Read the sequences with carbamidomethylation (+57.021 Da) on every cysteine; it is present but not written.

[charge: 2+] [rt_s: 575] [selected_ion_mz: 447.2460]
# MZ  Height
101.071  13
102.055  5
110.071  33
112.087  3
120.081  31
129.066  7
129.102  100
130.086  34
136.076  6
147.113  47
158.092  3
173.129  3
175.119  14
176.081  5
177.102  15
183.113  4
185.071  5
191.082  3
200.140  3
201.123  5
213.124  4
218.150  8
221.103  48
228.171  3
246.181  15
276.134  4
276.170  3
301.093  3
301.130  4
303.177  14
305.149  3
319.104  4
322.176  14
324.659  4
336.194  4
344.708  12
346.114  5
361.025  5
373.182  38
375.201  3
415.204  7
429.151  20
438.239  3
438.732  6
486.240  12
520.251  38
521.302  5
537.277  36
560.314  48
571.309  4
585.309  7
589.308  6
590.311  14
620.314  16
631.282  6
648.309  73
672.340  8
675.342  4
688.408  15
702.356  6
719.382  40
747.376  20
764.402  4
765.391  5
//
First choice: RTDFQVK
Match confidence: 0.95
Mods: none
Elemental formula: C39H64N12O12
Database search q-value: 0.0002
Protein match: Numb-like protein (NUMBL, Q9Y6R0)
Position in protein: 337-343
Species: Homo sapiens
Precursor neutral mass: 892.477 Da
What each peak is: y1 +K = 147.113 | y2 +V = 246.181 | y4 +FQ = 521.302 | b3 +RTD = 373.182 | b4 +F = 520.251 | b5 +Q = 648.309 | b5(2+) = 324.659 | b6 +V = 747.376 | y1-H2O = 129.102 | y1-NH3 = 130.086 | y2-H2O = 228.171 | b5-NH3 = 631.282 | a5 = 620.314 | a6 = 719.382 | prec-H2O(2+) = 438.239 | prec-NH3(2+) = 438.732 | internal FQV = 375.201 | immonium Q = 101.071 | immonium R-NH3 = 112.087 | immonium F = 120.081

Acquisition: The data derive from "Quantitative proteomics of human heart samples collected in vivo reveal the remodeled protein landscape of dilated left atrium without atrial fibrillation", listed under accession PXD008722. Species: Homo sapiens. The sample: material: right atrium biopsy; clinical group: mitral valve regurgitation; fraction: 8. The sample was digested using trypsin. These are HCD spectra acquired on Q Exactive.